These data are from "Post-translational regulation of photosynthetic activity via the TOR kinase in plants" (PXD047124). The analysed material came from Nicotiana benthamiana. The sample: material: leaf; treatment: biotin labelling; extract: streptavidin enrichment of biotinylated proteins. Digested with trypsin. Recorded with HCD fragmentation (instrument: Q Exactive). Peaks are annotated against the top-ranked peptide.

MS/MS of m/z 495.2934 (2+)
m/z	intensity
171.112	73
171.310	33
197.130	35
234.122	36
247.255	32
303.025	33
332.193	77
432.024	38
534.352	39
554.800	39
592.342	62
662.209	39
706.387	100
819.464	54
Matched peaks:
y(3) +NAK	332.19
y(5) +FL	592.34
y(6) +N	706.39
y(7) +I	819.46
b(2) +GL	171.11
Sequence: GLINFLNAK (99%)
Elemental formula: C46H76N12O12; Monoisotopic mass: 988.5706 Da; Precursor mass error: +1.7 ppm; Matched intensity: 53%